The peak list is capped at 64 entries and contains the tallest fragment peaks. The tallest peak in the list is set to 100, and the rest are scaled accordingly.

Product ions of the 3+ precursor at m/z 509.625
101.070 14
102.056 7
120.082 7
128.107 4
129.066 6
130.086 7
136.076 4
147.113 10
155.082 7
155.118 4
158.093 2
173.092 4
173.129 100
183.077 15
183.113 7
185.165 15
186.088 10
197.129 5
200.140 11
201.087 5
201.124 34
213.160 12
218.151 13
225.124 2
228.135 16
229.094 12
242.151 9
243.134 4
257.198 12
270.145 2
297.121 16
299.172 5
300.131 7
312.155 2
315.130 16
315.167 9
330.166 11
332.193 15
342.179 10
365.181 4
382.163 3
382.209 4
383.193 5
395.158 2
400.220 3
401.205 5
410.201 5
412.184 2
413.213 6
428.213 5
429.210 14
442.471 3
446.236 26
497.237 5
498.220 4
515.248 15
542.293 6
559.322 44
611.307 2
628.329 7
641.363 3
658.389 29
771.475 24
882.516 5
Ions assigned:
ion	m/z
imm. Q	101.07
imm. E	102.06
y1-NH3	130.09
y1	147.11
int. AN-CO	158.09
int. EA-CO	173.09
a2	173.13
int. EA-H2O	183.08
b2-H2O	183.11
int. LV-CO	185.17
int. AN	186.09
y2-H2O	200.14
int. EA	201.09
b2	201.12
int. LV	213.16
y2	218.15
int. LE-H2O	225.12
int. NI	228.14
int. NN	229.09
int. IQ	242.15
int. LE	243.13
int. EAN-H2O	297.12
int. ANI	299.17
int. NNA	300.13
b3-H2O	312.16
int. EAN	315.13
y3-NH3	315.17
b3	330.17
y3	332.19
int. LNN	342.18
b4-H2O	383.19
b4	401.21
int. LNNA	413.21
int. LEAN	428.21
y4-NH3	429.21
y4	446.24
b5-H2O	497.24
b5-NH3	498.22
b5	515.25
y5-NH3	542.29
y5	559.32
b6-NH3	611.31
b6	628.33
y6-NH3	641.36
y6	658.39
y7	771.48
Top hit: SLEANIQLVLNNAK, firm
PTMs: none | Calculated mass: 1525.8464 Da | Matched intensity: 88% | Cleavages seen: 12 of 13 | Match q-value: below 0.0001 | Observed mass: 1525.853 Da

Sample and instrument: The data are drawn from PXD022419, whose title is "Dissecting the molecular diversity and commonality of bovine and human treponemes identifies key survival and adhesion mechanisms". Protease: trypsin. These spectra were measured on Q Exactive.